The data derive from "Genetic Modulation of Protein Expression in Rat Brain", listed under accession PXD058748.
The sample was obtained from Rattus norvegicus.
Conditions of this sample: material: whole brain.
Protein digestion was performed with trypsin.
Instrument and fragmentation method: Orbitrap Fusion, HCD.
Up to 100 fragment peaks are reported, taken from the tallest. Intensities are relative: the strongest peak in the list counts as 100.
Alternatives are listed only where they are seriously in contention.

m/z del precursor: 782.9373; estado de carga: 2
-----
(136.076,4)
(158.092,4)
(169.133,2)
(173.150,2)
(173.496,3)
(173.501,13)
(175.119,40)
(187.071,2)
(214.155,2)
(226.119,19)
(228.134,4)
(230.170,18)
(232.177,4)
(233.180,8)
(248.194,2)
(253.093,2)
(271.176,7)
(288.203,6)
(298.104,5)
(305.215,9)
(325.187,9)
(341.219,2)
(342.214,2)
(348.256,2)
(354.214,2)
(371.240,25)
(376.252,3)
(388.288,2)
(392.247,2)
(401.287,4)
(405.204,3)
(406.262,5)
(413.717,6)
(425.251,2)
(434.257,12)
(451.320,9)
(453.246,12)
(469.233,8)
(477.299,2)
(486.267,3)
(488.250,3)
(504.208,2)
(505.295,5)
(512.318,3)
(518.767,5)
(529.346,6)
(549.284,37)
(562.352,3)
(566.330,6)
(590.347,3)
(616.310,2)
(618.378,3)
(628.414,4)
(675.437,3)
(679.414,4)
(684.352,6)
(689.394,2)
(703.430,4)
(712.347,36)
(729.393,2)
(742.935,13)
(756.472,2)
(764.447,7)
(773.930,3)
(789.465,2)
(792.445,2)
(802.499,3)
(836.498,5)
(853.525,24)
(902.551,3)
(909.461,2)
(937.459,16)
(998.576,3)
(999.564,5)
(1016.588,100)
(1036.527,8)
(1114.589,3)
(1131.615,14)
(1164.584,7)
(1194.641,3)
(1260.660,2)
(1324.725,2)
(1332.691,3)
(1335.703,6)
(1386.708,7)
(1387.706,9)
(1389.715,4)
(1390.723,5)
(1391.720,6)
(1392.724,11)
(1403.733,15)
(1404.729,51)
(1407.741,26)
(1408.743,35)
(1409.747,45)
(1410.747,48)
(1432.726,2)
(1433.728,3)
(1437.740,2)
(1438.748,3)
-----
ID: [+304.2071]-EDYPQVQILR
Est. probability: 99%
Molecular formula: C64[13C]7H114N16[15N]2O21 | Mass error: +1.2 ppm | Intensity explained: 44% | Bonds covered: 9 of 9 | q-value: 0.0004 | From protein: N-acetylaspartylglutamate synthase (Rimkla, D4A7C3) | Residues: 15-24 | Protein's organism: Rattus norvegicus | Stretches of unproven order: none
Peak annotations:
* 175.119 = y1
* 288.203 = y2
* 401.287 = y3
* 529.346 = y4
* 628.414 = y5
* 756.472 = y6
* 853.525 = y7
* 1016.588 = y8
* 1131.615 = y9
* 434.257 = b1
* 549.284 = b2
* 712.347 = b3
* 937.459 = b5
* 1036.527 = b6
* 1164.584 = b7
* 158.092 = y1-NH3
* 271.176 = y2-NH3
* 512.318 = y4-NH3
* 836.498 = y7-NH3
* 999.564 = y8-NH3
* 1114.589 = y9-NH3
* 406.262 = a1
* 684.352 = a3
* 909.461 = a5
* 773.930 = parent-H2O^2
* 325.187 = int. PQV
* 341.219 = int. VQI
* 453.246 = int. PQVQ
* 488.250 = int. YPQV
* 504.208 = int. DYPQ
* 566.330 = int. PQVQI
* 679.414 = int. PQVQIL
* 136.076 = Imm-Y
* 305.215 = tag ion